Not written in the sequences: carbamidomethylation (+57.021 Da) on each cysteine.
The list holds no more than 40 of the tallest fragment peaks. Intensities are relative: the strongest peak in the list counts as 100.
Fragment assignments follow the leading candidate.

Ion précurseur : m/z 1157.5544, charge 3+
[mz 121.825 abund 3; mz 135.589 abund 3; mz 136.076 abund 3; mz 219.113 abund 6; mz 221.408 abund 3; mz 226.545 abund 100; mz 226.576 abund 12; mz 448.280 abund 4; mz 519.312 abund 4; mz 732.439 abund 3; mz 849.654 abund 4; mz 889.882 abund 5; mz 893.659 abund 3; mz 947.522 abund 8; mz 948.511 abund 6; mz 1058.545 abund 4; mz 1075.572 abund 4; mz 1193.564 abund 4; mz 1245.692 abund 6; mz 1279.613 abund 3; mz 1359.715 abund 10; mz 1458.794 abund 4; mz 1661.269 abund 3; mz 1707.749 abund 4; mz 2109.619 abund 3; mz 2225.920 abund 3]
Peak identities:
ion	m/z
y4	448.280
y5 +A	519.312
y7 +NV	732.439
y9 +SQ	947.522
y10 +Q	1075.572
y12 +GL	1245.692
y13 +N	1359.715
y14 +V	1458.794
b2 +AF	219.113
b16	1707.749
b17^2+ +A	889.882
y10-NH3	1058.545
imm Y	136.076
Potential peptides:
* AFESFSEDPHLSGTMAAAYVNGLQSQNVASTIK, probability 0.90
Mods: none; Calculated mass: 3469.6460 Da; Intensity explained: 30%; Bonds covered: 11 of 32; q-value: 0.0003; Neutral mass: 3469.641 Da

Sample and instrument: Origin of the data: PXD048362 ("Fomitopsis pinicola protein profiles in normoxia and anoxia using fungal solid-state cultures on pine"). The sample was obtained from Fomitopsis pinicola. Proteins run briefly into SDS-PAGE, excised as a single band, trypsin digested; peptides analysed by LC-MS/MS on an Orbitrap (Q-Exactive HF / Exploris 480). Enzyme used for proteolysis: trypsin. The data come from Orbitrap Exploris 480.